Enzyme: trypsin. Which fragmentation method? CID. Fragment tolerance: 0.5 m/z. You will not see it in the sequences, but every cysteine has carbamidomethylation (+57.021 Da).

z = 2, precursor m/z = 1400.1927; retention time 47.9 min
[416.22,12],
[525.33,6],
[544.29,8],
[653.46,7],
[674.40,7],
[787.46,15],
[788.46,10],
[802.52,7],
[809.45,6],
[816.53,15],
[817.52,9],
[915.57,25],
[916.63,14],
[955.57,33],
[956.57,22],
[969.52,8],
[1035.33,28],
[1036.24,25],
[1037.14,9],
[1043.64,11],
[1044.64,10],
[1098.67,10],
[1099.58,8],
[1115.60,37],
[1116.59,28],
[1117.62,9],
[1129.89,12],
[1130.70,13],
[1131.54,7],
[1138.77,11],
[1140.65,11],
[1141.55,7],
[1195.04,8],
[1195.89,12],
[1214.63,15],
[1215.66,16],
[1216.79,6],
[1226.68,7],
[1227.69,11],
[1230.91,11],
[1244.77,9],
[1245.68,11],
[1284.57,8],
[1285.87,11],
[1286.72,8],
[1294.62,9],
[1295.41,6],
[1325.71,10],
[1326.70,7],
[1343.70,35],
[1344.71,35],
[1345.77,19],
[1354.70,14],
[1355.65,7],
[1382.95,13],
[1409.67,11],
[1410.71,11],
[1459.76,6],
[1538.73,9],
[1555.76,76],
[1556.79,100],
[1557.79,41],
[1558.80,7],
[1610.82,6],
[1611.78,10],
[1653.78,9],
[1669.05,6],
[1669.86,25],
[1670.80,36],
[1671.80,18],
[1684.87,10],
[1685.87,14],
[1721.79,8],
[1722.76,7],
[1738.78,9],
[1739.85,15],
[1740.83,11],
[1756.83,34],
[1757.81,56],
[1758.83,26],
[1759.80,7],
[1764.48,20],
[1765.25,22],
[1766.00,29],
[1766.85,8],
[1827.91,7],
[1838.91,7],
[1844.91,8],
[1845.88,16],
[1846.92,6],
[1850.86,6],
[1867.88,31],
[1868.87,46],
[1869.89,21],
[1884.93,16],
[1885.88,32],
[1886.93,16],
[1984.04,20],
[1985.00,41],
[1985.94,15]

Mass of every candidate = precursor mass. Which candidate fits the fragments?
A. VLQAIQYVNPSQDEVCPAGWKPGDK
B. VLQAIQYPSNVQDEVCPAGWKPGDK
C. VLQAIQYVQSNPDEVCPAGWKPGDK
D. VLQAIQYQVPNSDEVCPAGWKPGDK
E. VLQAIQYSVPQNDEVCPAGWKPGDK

Answer: C (VLQAIQYVQSNPDEVCPAGWKPGDK).

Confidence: confident
Assignments: y14 1555.76, y10 1115.60, y12 1343.70, y12 13C 1344.71, y16 1756.83, y9 955.57, y17-NH3 1867.88, y10 13C 1116.59, b8 915.57, y15 1669.86, y9 13C 956.57, y18 1984.04, y17 1884.93, y7 787.46, y11 1214.63, y16-NH3 1739.85, b7 816.53, b8 13C 916.63, b10 1130.70, y4 416.22, b9 1043.64, y16-NH3 13C 1740.83, b11-NH3 1227.69, y12-H2O 1325.71, b15 1684.87, b7 13C 817.52, b11 1244.77, y14-NH3 1538.73, y5 544.29, b16 1844.91, b6 653.46, b10 13C 1131.54, b11-H2O 1226.68, b16-NH3 1827.91, b5 525.33